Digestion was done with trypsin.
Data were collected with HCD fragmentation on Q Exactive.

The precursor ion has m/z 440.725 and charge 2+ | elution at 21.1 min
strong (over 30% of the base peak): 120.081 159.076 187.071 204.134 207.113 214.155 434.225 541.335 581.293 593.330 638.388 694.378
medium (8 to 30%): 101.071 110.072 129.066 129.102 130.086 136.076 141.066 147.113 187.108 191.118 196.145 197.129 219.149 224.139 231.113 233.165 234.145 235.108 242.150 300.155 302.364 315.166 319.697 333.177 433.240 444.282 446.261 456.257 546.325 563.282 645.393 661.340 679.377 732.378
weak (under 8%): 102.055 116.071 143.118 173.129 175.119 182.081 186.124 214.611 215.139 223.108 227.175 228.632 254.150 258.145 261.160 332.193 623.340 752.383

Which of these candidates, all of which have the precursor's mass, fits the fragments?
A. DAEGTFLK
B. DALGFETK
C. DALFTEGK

C - DALFTEGK. Number of matched b and y ions: 3 for A, 5 for B and 8 for C.

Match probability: 99%
Ion assignments: {"y1": 147.113, "y2": 204.134, "y3": 333.177, "y4": 434.225, "y5": 581.293, "y6": 694.378, "b2": 187.071, "b3": 300.155, "y1-H2O": 129.102, "y1-NH3": 130.086, "y2-H2O": 186.124, "y2-NH3": 187.108, "y3-H2O": 315.166, "y5-H2O": 563.282, "a2": 159.076, "internal LF-CO": 233.165, "internal LF": 261.160, "immonium E": 102.055, "immonium F": 120.081}